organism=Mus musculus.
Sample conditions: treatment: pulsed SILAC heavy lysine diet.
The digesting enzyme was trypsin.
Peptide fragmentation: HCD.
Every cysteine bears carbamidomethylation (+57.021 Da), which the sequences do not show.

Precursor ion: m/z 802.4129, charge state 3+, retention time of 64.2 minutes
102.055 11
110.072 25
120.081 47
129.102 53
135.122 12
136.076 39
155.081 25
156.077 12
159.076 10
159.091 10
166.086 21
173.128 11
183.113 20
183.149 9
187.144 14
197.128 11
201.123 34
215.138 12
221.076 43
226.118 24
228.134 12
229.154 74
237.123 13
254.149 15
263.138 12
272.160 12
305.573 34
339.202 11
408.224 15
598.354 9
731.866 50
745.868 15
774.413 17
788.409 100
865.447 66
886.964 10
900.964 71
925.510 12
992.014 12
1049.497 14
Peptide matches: {"KVADALANAAGHLDDLPGALSALSD": "high"}
Monoisotopic mass: 2404.2234 Da
Mass error: -2.7 ppm
Matched intensity: 44%
Bonds covered: 7 of 24
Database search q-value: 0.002
Precursor neutral mass: 2404.217 Da
Peptide ends: one end was not made by the enzyme
Fragment ions:
imm. H: 110.072
y2: 221.076
PGA internal: 226.118
ALS-H2O internal: 254.149
ALS internal: 272.160
LPGA internal: 339.202
b6: 598.354
b15²⁺: 731.866
b16²⁺: 788.409
b18²⁺: 865.447
b19²⁺: 900.964
b10: 925.510
b21-H2O²⁺: 992.014